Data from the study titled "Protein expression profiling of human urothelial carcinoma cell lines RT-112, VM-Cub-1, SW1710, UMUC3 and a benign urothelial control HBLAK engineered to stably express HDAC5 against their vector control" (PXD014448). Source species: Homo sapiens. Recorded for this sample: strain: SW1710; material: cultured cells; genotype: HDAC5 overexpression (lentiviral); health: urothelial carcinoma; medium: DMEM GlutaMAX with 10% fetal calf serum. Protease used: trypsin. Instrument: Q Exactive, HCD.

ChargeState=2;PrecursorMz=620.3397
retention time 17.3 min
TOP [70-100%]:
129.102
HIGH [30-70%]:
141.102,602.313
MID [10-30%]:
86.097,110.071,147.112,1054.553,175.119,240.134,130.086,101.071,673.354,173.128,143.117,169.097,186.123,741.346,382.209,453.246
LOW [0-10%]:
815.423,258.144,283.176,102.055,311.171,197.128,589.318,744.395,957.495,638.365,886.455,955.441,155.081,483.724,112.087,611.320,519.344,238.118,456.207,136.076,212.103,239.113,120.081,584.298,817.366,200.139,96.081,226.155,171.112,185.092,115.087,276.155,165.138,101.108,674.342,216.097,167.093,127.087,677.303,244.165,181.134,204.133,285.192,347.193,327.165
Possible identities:
#1 KGVYVPYTQGK (prob. 70%)
Peak assignments: y1-18 at 129.102, y1 at 147.112, y9 at 1054.553, y1-17 at 130.086, immonium Q at 101.071, b2-17 at 169.097, b2 at 186.123, immonium Y at 136.076, a1 at 101.108, y2 at 204.133, b3 at 285.192